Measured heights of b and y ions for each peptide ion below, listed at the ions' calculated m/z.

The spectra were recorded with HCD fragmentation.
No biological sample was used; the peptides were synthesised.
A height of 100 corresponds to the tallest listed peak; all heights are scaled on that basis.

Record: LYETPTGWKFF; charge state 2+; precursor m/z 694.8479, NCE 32
166.086 17 y1
277.155 100 b2
313.155 22 y2
406.197 30 b3
441.250 48 y3
441.729 18 y7++
492.253 4 y8++
507.245 10 b4
612.308 1 b10++
627.329 8 y4
684.350 12 y5
762.367 2 b7
785.398 12 y6
882.451 79 y7
948.446 6 b8
983.499 26 y8
1076.541 3 b9
1112.541 21 y9
1223.609 2 b10
1275.604 6 y10

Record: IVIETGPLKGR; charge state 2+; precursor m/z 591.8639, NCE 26
175.119 10 y1
213.160 45 b2
232.140 7 y2
326.244 11 b3
364.724 7 y7++
429.246 12 y8++
455.286 8 b4
485.788 100 y9++
535.322 24 y10++
556.334 5 b5
570.372 15 y5
627.394 34 y6
728.441 40 y7
857.484 46 y8
970.568 59 y9
1069.636 3 y10

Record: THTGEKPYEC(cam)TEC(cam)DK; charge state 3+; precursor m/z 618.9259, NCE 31
147.113 12 y1
239.114 92 b2
262.140 7 y2
340.162 12 b3
376.190 3 b7++
422.170 10 y3
457.722 3 b8++
522.243 3 b9++
526.226 4 b5
551.213 4 y4
601.229 21 y9++
652.261 10 y5
665.276 12 y10++
717.304 4 b12++
758.308 24 y12++
808.832 100 y13++
812.291 15 y6
941.334 11 y7
1104.397 8 y8
1201.450 31 y9

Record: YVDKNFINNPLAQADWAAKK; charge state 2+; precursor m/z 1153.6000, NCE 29
147.113 4 y1
263.139 8 b2
275.208 30 y2
346.245 25 y3
378.166 13 b3
417.282 19 y4
506.261 19 b4
603.361 76 y5
620.304 34 b5
718.388 16 y6
759.391 5 b13++
767.372 39 b6
789.425 30 y7
880.456 41 b7
900.973 13 y16++
917.484 29 y8
965.021 68 y17++
988.521 41 y9
994.499 19 b8
1016.500 8 b18++
1022.534 54 y18++
1072.068 11 y19++
1080.547 11 b19++
1101.605 11 y10
1108.542 44 b9
1198.658 100 y11
1312.701 35 y12
1318.679 11 b11
1389.716 17 b12
1426.744 61 y13
1517.775 8 b13
1539.828 31 y14
1686.896 20 y15
1703.839 19 b15
1800.939 11 y16